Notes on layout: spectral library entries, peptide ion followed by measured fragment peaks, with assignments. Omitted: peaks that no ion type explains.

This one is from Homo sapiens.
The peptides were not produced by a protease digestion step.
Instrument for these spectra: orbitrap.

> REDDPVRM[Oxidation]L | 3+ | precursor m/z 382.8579
84.045 : 3 [immonium E-H2O]
86.097 : 61 [immonium L/I]
88.040 : 20 [immonium D]
102.056 : 2 [immonium E]
112.087 : 8 [immonium R-NH3]
132.102 : 12 [y1]
258.156 : 2 [a2]
284.184 : 15 [y5-CH4SO++]
286.150 : 8 [b2]
316.184 : 9 [y5++]
353.229 : 6 [int PVR]
371.241 : 31 [y3-CH4SO]
401.179 : 50 [b3]
425.716 : 1 [b7-H2O++]
434.720 : 17 [b7++]
435.239 : 38 [y3]
470.309 : 19 [y4-CH4SO]
498.194 : 11 [b4-H2O]
499.180 : 5 [b4-NH3]
500.269 : 3 [int PVRM[Oxidation]]
516.206 : 100 [b4]
534.307 : 16 [y4]
567.365 : 14 [y5-CH4SO]
613.257 : 19 [b5]
631.364 : 13 [y5]
1015.461 : 15 [b8]
Confidence: 99%

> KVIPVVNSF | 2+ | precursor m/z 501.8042
70.065 : 57 [immonium P]
72.082 : 28 [immonium V]
84.082 : 25 [immonium K-NH3]
86.097 : 39 [immonium L/I]
87.056 : 5 [immonium N]
101.108 : 4 [a1]
120.081 : 54 [immonium F]
166.086 : 18 [y1]
169.134 : 7 [int PV-CO]
174.088 : 3 [int NS-CO]
197.129 : 16 [int PV]
202.083 : 7 [int NS]
210.161 : 2 [b2-H2O]
211.144 : 3 [b2-NH3]
214.118 : 4 [int VN]
228.171 : 1 [b2]
235.108 : 3 [y2-H2O]
253.119 : 13 [y2]
296.198 : 11 [int PVV]
313.260 : 5 [a3]
323.245 : 10 [b3-H2O]
341.256 : 22 [b3]
349.149 : 3 [y3-H2O]
350.135 : 2 [y3-NH3]
448.216 : 2 [y4-H2O]
449.210 : 1 [y4-NH3]
466.234 : 1 [y4]
497.272 : 3 [int PVVNS]
537.378 : 11 [b5]
636.451 : 10 [b6]
645.319 : 6 [y6-NH3]
662.351 : 9 [y6]
733.467 : 1 [b7-NH3]
750.489 : 4 [b7]
757.424 : 10 [y7-H2O]
856.489 : 100 [y8-H2O]
Confidence: 99%

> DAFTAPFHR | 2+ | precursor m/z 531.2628
120.081 : 100 [immonium F]
159.077 : 8 [a2]
175.120 : 9 [y1]
187.071 : 6 [b2]
278.652 : 3 [y4++]
314.172 : 2 [y5++]
417.177 : 4 [b4-H2O]
556.295 : 29 [y4]
627.336 : 17 [y5]
728.386 : 25 [y6]
875.450 : 7 [y7]
Confidence: 98%

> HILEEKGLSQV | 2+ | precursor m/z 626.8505
101.072 : 2 [immonium Q]
102.056 : 1 [immonium E]
110.072 : 63 [immonium H]
118.087 : 2 [y1]
143.118 : 3 [int GL-CO]
171.112 : 3 [int GL]
216.098 : 13 [int SQ]
223.156 : 100 [a2]
228.135 : 8 [y2-H2O]
229.118 : 7 [y2-NH3]
240.136 : 5 [int EK-H2O]
243.134 : 3 [int LE]
246.145 : 5 [y2]
251.151 : 72 [b2]
258.146 : 5 [int EK]
316.150 : 3 [y3-NH3]
333.176 : 4 [y3]
346.225 : 13 [b3-H2O]
364.235 : 6 [b3]
372.176 : 4 [int LEE]
387.187 : 1 [int EEK]
395.216 : 1 [b7-H2O++]
428.251 : 1 [y4-H2O]
460.761 : 2 [b8++]
493.278 : 7 [b4]
500.273 : 3 [int LEEK]
504.281 : 2 [b9++]
559.800 : 2 [b10-NH3++]
617.837 : 1 [p-H2O++]
622.324 : 10 [b5]
631.378 : 8 [y6]
742.403 : 1 [y7-H2O]
750.415 : 4 [b6]
760.426 : 9 [y7]
789.427 : 2 [b7-H2O]
807.427 : 6 [b7]
871.459 : 1 [y8-H2O]
889.470 : 9 [y8]
892.529 : 4 [a8]
903.484 : 1 [b8-NH3]
920.528 : 10 [b8]
984.531 : 4 [y9-H2O]
985.534 : 4 [y9-NH3]
989.553 : 3 [b9-H2O]
1002.550 : 68 [y9]
1007.547 : 5 [b9]
1115.641 : 14 [y10]
1117.589 : 5 [b10-H2O]
1135.598 : 6 [b10]
1252.697 : 63 [p]
Confidence: 99%

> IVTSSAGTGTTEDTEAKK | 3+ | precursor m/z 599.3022
130.087 : 13 [y1-NH3]
131.082 : 3 [int SA-CO]
147.113 : 14 [y1]
159.076 : 3 [int SA]
161.092 : 5 [int TS-CO]
171.077 : 8 [int TS-H2O]
173.093 : 12 [int EA-CO]
183.077 : 4 [int EA-H2O]
183.113 : 2 [int VT-H2O]
185.165 : 100 [a2]
189.087 : 10 [int TS]
200.140 : 3 [int AK]
201.086 : 7 [int EA]
201.124 : 7 [int VT]
213.160 : 36 [b2]
216.098 : 4 [int SAG]
275.208 : 4 [y2]
346.244 : 9 [y3]
475.291 : 2 [y4]
511.756 : 2 [y9++]
576.334 : 11 [y5]
582.269 : 11 [y11-NH3++]
610.287 : 5 [y12-H2O++]
689.830 : 4 [y14-NH3++]
691.360 : 10 [y6]
732.834 : 5 [y15-H2O++]
783.873 : 5 [y16-NH3++]
820.400 : 15 [y7]
921.449 : 24 [y8]
1022.500 : 14 [y9]
1061.521 : 4 [y10-H2O]
1079.522 : 39 [y10]
1180.574 : 12 [y11]
1219.585 : 4 [y12-H2O]
1237.586 : 52 [y12]
1308.624 : 17 [y13]
1395.661 : 25 [y14]
1482.685 : 26 [y15]
1583.733 : 74 [y16]
Confidence: 99%

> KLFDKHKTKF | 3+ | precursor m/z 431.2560
101.108 : 5 [a1]
110.072 : 20 [immonium H]
120.082 : 94 [immonium F]
166.087 : 33 [y1]
212.141 : 3 [int KT-H2O]
214.191 : 2 [a2]
225.160 : 9 [b2-NH3]
230.150 : 15 [int KT]
233.165 : 14 [int LF-CO]
244.131 : 8 [b4-NH3++]
261.161 : 3 [int LF]
263.105 : 3 [int FD]
266.162 : 17 [int KH]
294.182 : 9 [y2]
322.186 : 2 [y5-NH3++]
358.246 : 5 [int KTK]
372.232 : 3 [b3-NH3]
386.233 : 11 [y6-NH3++]
394.744 : 31 [y6++]
486.271 : 3 [b4-H2O]
487.253 : 12 [b4-NH3]
491.280 : 2 [b8-NH3++]
495.305 : 11 [int KHKT]
504.283 : 18 [b4]
516.789 : 7 [y8-H2O++]
517.280 : 4 [y8-NH3++]
523.326 : 19 [y4]
563.842 : 3 [b9++]
615.355 : 2 [b5-NH3]
632.380 : 5 [b5]
660.382 : 62 [y5]
751.427 : 3 [b6-H2O]
769.438 : 8 [b6]
788.479 : 6 [y6]
885.491 : 30 [y7-H2O]
903.511 : 35 [y7]
998.578 : 38 [b8]
1050.576 : 87 [y8]
1109.648 : 18 [b9-NH3]
1145.658 : 28 [y9-H2O]
1163.660 : 100 [y9]
Confidence: 99%